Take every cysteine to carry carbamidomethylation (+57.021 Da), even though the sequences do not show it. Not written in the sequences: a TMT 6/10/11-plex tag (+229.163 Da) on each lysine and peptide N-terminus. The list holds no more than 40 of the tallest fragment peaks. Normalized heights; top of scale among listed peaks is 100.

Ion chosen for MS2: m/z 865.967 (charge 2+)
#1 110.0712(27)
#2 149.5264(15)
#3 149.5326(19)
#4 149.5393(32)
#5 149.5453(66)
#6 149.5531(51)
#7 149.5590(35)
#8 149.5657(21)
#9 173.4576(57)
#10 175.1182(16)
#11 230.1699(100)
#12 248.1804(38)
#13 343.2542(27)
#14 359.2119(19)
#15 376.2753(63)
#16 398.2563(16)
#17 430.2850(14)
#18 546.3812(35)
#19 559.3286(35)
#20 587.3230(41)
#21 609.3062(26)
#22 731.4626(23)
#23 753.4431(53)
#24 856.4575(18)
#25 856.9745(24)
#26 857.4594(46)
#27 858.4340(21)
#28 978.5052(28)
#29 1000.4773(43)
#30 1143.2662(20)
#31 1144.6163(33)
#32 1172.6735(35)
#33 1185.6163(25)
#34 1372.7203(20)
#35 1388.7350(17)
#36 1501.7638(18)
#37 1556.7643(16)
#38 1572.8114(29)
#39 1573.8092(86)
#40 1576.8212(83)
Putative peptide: none found
Neutral mass: 1729.919 Da

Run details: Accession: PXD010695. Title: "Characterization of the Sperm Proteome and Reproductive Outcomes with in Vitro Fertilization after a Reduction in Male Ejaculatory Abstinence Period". Sample species: Homo sapiens. Experimental condition: material: sperm from semen; clinical group: normal. Protease for the digest: trypsin. Mass spectrometer: Orbitrap Fusion. Fragmentation method: HCD.